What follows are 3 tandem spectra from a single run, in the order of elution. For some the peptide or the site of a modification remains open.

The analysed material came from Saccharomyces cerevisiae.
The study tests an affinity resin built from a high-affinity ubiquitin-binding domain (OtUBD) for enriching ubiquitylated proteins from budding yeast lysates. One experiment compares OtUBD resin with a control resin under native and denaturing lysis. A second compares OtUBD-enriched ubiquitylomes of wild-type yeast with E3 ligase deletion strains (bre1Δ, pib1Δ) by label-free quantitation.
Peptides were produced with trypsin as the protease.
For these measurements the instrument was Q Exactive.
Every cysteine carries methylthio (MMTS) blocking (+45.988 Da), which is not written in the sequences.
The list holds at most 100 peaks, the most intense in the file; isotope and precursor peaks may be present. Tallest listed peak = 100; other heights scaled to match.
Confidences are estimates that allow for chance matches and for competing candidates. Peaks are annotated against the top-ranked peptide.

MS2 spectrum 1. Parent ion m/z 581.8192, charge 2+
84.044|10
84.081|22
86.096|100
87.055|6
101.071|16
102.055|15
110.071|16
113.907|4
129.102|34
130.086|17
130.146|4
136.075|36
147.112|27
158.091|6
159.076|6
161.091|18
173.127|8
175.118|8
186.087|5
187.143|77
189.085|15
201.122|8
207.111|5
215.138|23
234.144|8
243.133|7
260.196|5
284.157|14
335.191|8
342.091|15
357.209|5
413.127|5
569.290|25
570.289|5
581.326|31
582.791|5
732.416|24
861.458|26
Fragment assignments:
y1+: 147.112
y7+: 732.416
y8+: 861.458
b2+: 189.085
y1-H2O+: 129.102
y1-NH3+: 130.086
y3-NH3+: 357.209
b3-H2O+: 284.157
a2+: 161.091
Imm-E-H2O: 84.044
Imm-K-NH3: 84.081
Imm-L/I: 86.096
Imm-Q: 101.071
Imm-E: 102.055
Possible identities:
1. TSLEGTTVQVK [85%]
Modifications: none
Protein's organism: Saccharomyces cerevisiae
Observed mass: 1161.624 Da
Residues the ladder does not order: T1-S2, G5-V10

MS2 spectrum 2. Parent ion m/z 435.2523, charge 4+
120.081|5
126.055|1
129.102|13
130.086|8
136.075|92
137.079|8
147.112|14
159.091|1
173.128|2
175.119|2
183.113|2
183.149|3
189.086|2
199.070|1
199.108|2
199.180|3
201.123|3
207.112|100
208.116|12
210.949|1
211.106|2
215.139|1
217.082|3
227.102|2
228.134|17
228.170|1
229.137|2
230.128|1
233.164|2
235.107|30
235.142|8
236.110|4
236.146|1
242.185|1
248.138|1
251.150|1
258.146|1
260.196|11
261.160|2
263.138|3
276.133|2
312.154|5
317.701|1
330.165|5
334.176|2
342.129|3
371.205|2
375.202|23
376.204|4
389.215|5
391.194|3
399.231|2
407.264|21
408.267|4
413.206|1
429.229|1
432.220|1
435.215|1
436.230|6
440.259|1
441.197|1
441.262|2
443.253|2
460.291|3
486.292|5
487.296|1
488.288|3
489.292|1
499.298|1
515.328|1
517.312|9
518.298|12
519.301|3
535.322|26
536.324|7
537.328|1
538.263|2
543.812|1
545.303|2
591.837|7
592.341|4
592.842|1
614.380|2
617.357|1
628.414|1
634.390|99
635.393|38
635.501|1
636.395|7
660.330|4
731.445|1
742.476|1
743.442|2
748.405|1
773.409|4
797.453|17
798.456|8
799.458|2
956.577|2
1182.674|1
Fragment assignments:
y1+: 147.112
y4+: 486.292
y5+: 614.380
y6+: 742.476
y8+: 956.577
y10+: 1182.674
y10++: 591.837
b2+: 201.123
b3+: 330.165
b4+: 443.253
b13+++: 488.288
y1-H2O+: 129.102
y1-NH3+: 130.086
y2-H2O+: 258.146
b2-H2O+: 183.113
b3-H2O+: 312.154
a2+: 173.128
y4+ isotope: 487.296
y10++ isotope: 592.341
y10++ 2nd isotope: 592.842
Possible identities:
1. LSELIPEDVKKPLEK [90%]
Modifications: none
Protein's organism: Saccharomyces cerevisiae
Observed mass: 1736.980 Da
Residues the ladder does not order: L1-S2, P6-E7, D8-V9, P12-L13

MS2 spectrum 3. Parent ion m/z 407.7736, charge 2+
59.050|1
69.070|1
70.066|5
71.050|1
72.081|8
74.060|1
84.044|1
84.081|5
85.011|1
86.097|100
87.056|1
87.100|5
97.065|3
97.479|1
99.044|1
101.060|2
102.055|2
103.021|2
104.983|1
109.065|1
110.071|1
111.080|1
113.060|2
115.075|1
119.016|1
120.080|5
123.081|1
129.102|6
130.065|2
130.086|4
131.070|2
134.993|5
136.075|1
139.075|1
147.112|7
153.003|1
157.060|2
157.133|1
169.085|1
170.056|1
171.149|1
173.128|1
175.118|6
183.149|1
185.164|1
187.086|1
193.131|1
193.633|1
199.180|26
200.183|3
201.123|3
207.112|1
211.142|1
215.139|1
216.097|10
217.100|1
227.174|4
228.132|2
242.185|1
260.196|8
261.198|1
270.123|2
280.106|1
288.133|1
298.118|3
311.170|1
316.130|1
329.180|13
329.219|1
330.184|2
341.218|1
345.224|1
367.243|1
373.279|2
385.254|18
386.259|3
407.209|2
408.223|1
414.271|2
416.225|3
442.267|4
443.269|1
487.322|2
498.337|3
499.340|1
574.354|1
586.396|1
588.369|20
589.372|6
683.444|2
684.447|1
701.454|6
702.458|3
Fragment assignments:
y1+: 147.112
y2+: 260.196
y3+: 373.279
y4+: 487.322
y5+: 588.369
y6+: 701.454
b2+: 227.174
b4+: 442.267
y1-H2O+: 129.102
y1-NH3+: 130.086
y2-H2O+: 242.185
y6-H2O+: 683.444
a2+: 199.180
a4+: 414.271
internal LT: 215.139
internal TN: 216.097
internal NI: 228.132
internal LTN-H2O: 311.170
internal LTN: 329.180
internal NIL: 341.218
Imm-T: 74.060
Imm-K-NH3: 84.081
Imm-L/I: 86.097
Imm-N: 87.056
Imm-L/I isotope: 87.100
a2+ isotope: 200.183
internal TN isotope: 217.100
y2+ isotope: 261.198
internal LTN isotope: 330.184
b4+ isotope: 443.269
y5+ isotope: 589.372
y6-H2O+ isotope: 684.447
y6+ isotope: 702.458
Possible identities:
1. LLTNILK [55%]
2. LLTNIIK [30%]
3. LITNILK [10%]
Mass alone cannot separate the I and L versions.
Observed mass: 813.533 Da